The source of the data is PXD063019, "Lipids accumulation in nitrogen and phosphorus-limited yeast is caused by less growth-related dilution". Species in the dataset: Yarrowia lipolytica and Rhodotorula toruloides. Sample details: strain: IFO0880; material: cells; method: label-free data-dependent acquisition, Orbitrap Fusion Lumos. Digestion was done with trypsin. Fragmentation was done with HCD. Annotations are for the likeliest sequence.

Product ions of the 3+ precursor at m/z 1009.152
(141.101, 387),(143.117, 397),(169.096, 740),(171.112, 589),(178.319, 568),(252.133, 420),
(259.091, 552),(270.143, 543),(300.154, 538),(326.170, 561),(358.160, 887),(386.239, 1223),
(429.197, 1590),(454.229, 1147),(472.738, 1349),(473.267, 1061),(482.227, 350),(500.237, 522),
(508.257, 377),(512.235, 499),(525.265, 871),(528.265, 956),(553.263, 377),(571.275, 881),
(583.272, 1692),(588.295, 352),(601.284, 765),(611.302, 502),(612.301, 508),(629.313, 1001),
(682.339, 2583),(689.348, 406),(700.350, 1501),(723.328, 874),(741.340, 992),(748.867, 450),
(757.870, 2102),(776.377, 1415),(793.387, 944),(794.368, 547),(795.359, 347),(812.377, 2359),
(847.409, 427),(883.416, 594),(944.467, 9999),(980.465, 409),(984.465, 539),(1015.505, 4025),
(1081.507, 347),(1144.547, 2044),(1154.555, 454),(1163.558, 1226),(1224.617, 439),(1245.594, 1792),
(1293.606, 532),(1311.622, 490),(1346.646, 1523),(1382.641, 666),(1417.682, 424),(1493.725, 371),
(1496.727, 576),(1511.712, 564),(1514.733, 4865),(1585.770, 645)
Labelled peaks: 141.101 = int. AP-28, 143.117 = a2, 169.096 = int. AP, 171.112 = b2, 252.133 = int. TAP-18, 259.091 = int. EE, 270.143 = int. TAP, 300.154 = b3, 326.170 = int. PVE, 358.160 = int. VEE, 386.239 = y4, 429.197 = b4, 454.229 = int. PVEQ, 472.738 = y10^2, 473.267 = y5, 500.237 = int. PATTE, 508.257 = y11^2, 525.265 = int. PVEQA, 528.265 = b5, 571.275 = y6-17, 588.295 = y6, 611.302 = b6-18, 612.301 = int. PVEQAS, 629.313 = b6, 682.339 = b7-18, 689.348 = y7, 700.350 = b7, 748.867 = y16-18^2, 757.870 = y16^2, 776.377 = y8, 793.387 = y17^2, 847.409 = y9, 944.467 = y10, 1015.505 = y11, 1144.547 = y12, 1154.555 = y24-18^2, 1163.558 = y24^2, 1224.617 = b12, 1245.594 = y13, 1346.646 = y14, 1417.682 = y15, 1496.727 = y16-18, 1511.712 = b15, 1514.733 = y16, 1585.770 = y17
ID: AVEEVTAPVEQASEAPATTEAPASTDSPAAK
Estimated probability: 99%
Modified residues: none; Calculated monoisotopic mass: 3024.4411 Da; Matched intensity: 81%; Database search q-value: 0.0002; Protein: Uncharacterized protein (FGENESH: predicted gene_1.505, A0A0K3C4S4); Organism: Rhodotorula toruloides; Precursor neutral mass: 3024.434 Da; Stretches of unproven order: A1-V2, P8-A12, S13-E14, P28-K31